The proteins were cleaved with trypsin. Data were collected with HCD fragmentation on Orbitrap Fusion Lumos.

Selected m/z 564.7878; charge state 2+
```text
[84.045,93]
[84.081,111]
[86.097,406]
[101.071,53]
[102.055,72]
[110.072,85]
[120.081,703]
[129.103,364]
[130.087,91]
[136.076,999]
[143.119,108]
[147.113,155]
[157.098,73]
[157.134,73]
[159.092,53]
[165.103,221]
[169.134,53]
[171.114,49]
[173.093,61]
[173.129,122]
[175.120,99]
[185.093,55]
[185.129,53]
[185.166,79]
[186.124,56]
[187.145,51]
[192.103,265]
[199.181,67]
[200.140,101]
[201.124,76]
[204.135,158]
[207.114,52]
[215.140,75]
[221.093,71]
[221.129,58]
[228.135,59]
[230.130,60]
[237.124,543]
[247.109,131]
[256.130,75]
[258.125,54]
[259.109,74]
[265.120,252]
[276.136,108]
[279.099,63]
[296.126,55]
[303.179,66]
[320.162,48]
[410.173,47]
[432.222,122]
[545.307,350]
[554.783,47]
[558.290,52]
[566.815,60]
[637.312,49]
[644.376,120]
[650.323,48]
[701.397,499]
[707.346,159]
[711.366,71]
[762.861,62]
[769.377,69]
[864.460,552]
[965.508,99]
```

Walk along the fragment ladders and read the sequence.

The precursor at m/z 564.7878 with charge 2+ has a neutral mass of 1127.561 Da.

With water plus a proton (19.018) as the starting point, the y ladder from the C-terminus reads:
y2 303.179: +284.161 = a gap that fits Q + R (order open)
y3 432.222: +129.043 = E
y4 545.307: +113.085 = L/I
y5 644.376: +99.069 = V
y6 701.397: +57.021 = G
y7 864.460: +163.063 = Y
y8 965.508: +101.048 = T
Going from the last y ion to the whole peptide (MH+): 163.06 = Y

Putting the steps together: YTYGVLE{284.161}. This is not a full sequence. Each L may be isoleucine.

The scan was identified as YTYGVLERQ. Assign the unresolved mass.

284.161: RQ, 284.160 by calculation
Peptide mass: 1127.561 Da (calculated).

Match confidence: 0.99
Assignments:
- 303.18: y2
- 432.22: y3
- 545.31: y4
- 644.38: y5
- 701.40: y6
- 864.46: y7
- 965.51: y8
- 265.12: b2
- 247.11: b2-18
- 410.17: b3-18
- 237.12: a2
- 129.10: int(GV-28)
- 157.10: int(GV)
- 221.09: int(YG)
- 320.16: int(YGV)
- 84.05: immonium E-18
- 86.10: immonium L/I
- 101.07: immonium Q
- 102.06: immonium E
- 136.08: immonium Y